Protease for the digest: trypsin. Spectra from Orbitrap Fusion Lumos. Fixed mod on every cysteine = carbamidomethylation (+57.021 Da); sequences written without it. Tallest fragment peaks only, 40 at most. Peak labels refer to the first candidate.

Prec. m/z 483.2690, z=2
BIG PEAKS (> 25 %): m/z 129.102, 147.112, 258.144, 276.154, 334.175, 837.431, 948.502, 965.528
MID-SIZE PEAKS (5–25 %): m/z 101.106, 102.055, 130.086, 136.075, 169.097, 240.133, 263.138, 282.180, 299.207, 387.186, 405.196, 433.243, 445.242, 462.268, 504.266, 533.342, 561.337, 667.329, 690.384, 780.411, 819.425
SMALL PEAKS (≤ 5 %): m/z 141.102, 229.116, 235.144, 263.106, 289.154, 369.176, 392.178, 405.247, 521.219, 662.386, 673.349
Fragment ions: y1 (147.112) | y2 (276.154) | y3 (405.196) | y4 (504.266) | y5 (667.329) | y6 (780.411) | y7 (837.431) | b3 (299.207) | b4 (462.268) | b5 (561.337) | b6 (690.384) | b7 (819.425) | y1-H2O (129.102) | y1-NH3 (130.086) | y2-H2O (258.144) | y3-H2O (387.186) | b2-NH3 (169.097) | b3-NH3 (282.180) | b4-NH3 (445.242) | b6-NH3 (673.349) | a1 (101.106) | a5 (533.342) | a6 (662.386) | precursor (965.528) | internal VE (229.116) | internal YV-CO (235.144) | internal YV (263.138) | internal GLY (334.175) | internal YVE (392.178) | internal GLYV (433.243) | internal YVEE (521.219) | imm(E) (102.055) | imm(Y) (136.075)
Candidate: KGLYVEEK
ID confidence: 99%
Molecular formula: C44H72N10O14
Error: +0.5 ppm
Share of listed intensity explained: 90%
Bond coverage: 7 of 7
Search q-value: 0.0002
Observed mass: 964.523 Da
Residues the ladder does not order: none